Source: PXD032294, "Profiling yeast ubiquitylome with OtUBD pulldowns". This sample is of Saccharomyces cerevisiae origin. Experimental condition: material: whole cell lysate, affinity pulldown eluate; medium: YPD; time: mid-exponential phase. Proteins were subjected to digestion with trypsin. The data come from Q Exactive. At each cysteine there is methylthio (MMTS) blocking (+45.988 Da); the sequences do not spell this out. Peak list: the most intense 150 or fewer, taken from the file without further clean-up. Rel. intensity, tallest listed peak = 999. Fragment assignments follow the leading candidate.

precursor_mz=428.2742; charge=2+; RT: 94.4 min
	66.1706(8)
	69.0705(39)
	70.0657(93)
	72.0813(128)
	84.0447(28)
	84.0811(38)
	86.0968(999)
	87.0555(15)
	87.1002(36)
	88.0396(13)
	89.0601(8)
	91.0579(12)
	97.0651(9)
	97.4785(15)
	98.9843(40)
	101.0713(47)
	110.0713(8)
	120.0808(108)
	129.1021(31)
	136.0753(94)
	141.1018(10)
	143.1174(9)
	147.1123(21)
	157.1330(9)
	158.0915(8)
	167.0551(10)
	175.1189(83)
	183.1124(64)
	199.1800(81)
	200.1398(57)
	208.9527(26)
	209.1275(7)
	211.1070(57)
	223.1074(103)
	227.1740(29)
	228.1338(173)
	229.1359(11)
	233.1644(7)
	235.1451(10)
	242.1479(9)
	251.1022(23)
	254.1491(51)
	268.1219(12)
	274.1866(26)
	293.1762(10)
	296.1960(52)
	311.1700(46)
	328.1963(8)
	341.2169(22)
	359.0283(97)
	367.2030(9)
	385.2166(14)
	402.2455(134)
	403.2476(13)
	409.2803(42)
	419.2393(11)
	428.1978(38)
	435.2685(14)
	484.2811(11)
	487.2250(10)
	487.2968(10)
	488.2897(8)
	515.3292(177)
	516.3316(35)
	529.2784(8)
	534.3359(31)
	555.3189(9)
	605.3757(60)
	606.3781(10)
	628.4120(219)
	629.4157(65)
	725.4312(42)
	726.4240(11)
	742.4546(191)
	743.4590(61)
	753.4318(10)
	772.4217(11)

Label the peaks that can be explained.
[(175.1189, "y1"), (274.1866, "y2"), (402.2455, "y3"), (515.3292, "y4"), (628.4120, "y5"), (742.4546, "y6"), (228.1338, "b2"), (341.2169, "b3"), (158.0915, "y1-17"), (385.2166, "y3-17"), (725.4312, "y6-17"), (211.1070, "b2-17"), (200.1398, "a2"), (199.1800, "internal LL-28"), (227.1740, "internal LL"), (242.1479, "internal LQ"), (72.0813, "Imm-V"), (84.0447, "Imm-Q-17"), (86.0968, "Imm-L/I"), (87.0555, "Imm-N"), (101.0713, "Imm-Q"), (87.1002, "Imm-L/I 13C"), (229.1359, "b2 13C"), (403.2476, "y3 13C"), (516.3316, "y4 13C"), (629.4157, "y5 13C"), (743.4590, "y6 13C")]

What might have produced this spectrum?
INLLQVR (secure, 99%)

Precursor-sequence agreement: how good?
That is an error of +0.1 ppm, since the calculated m/z is 428.2742.

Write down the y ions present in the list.
y1, y2, y3, y4, y5 and y6.

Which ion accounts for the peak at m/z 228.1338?
mz=228.1338; ion=b2; description=the first 2 residues (IN), charge 1+